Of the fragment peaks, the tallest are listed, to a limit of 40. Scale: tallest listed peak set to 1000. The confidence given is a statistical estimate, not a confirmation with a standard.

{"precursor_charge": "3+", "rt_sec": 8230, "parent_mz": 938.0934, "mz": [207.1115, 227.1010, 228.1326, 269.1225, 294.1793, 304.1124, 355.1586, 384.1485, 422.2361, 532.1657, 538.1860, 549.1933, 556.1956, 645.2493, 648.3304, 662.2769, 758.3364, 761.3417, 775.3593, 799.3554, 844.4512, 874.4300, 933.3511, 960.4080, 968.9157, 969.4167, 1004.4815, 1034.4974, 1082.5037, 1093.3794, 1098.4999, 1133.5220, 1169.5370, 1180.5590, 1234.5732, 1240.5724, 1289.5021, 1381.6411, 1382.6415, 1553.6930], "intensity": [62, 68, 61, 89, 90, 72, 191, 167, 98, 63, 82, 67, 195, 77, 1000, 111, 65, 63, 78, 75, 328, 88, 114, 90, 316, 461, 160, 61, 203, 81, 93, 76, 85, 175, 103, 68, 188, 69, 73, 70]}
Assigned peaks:
y7 799.3554
y10 +PSV 1082.5037
y11 +S 1169.5370
y12 +A 1240.5724
b11-17 1034.4974
a2 207.1115
Call: SFSSQSAIVGSRMSM[Oxidation]ASPSVGSMFMAR
Match confidence: very low
Not ruled out: SFSSQSAIVGSRM[Oxidation]SMASPSVGSMFMAR, very low
Localization is not certain.

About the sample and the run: Species of origin: Sparus aurata. Sample details: material: skin mucus; treatment: repeated net-handling. The enzyme used for digestion was trypsin. Analysis was carried out on Q Exactive.